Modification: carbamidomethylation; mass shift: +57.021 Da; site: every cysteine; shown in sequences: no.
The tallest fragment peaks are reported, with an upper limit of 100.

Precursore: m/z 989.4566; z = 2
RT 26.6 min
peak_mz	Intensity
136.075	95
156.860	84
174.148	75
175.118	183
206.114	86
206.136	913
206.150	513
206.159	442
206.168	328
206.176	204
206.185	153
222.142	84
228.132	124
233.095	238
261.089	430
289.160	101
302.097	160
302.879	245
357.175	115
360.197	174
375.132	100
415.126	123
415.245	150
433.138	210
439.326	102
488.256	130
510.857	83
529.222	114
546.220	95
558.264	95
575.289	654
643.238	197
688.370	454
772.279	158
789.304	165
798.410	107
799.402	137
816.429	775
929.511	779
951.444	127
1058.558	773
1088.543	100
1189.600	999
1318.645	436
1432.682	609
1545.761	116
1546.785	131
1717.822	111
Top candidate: MEGDLNEMEIQLSQANR
Assignment confidence: 0.99
PTMs: none
Molecular formula: C79H132N24O31S2
Theoretical neutral mass: 1976.8932 Da
Neutral mass: 1976.899 Da
Residues whose order the peaks leave open: M1-E2, G3-D4
Peaks accounted for: 1189.600 = y(10), 929.511 = y(8), 816.429 = y(7), 1058.558 = y(9), 575.289 = y(5), 1432.682 = y(12), 688.370 = y(6), 1318.645 = y(11), 261.089 = b(2), 233.095 = a(2), 433.138 = b(4), 643.238 = b(6)-NH3, 175.118 = y(1), 360.197 = y(3), 789.304 = b(7), 302.097 = int EGD, 772.279 = b(7)-NH3, 799.402 = y(7)-NH3, 488.256 = y(4), 228.132 = int LN, 415.126 = b(4)-H2O, 1545.761 = y(13), 357.175 = int LNE, 1717.822 = y(15), 289.160 = y(2), 375.132 = int NEM, 558.264 = y(5)-NH3, 546.220 = b(5)

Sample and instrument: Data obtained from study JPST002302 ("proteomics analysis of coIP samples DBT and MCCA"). The sample derives from Mus musculus. Conditions of this sample: treatment: anti-DBT antibody pull-down. Proteolysis was carried out with trypsin. Fragmentation was carried out by HCD, with Q Exactive as the instrument.